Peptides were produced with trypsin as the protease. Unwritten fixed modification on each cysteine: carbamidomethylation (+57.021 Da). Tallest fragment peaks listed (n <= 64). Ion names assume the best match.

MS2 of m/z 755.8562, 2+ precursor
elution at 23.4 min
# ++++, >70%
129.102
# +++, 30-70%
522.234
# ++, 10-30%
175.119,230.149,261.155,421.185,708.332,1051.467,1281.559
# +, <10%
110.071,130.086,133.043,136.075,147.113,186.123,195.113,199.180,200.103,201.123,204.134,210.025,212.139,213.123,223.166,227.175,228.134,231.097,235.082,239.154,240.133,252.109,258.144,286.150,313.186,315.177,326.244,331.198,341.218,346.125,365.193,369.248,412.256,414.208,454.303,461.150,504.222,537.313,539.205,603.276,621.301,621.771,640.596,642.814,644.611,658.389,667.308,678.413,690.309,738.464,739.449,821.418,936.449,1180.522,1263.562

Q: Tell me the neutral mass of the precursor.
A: The m/z less the proton mass (1.00728), all multiplied by 2, is 1509.698 Da.

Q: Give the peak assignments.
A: 147.113 (y1 +K), 204.134 (y2 +G), 261.155 (y3 +G), 421.185 (y4 +C), 522.234 (y5 +T), 621.301 (y6 +V), 708.332 (y7 +S), 821.418 (y8 +I), 936.449 (y9 +D), 1051.467 (y10 +N(+0.98)), 1180.522 (y11 +E), 1281.559 (y12 +T), 230.149 (b2 +TK), 331.198 (b3 +T), 129.102 (y1-18), 130.086 (y1-17), 186.123 (y2-18), 504.222 (y5-18), 1263.562 (y12-18), 212.139 (b2-18), 213.123 (b2-17), 313.186 (b3-18), 201.123 (int. IS), 231.097 (int. TE), 346.125 (int. TEN(+0.98)), 461.150 (int. TEN(+0.98)D), 133.043 (immonium C(cam))

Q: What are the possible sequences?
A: TKTEN(+0.98)DISVTCGGK, 0.99

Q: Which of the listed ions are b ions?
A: b2 and b3.

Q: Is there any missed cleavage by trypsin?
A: The count is 1, after K2.

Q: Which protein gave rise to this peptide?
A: Voltage-dependent anion-selective channel,putative (G4M1U8), residues 31 to 44.

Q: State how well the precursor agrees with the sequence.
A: theoretical_mz=755.8563; error=-0.2 ppm.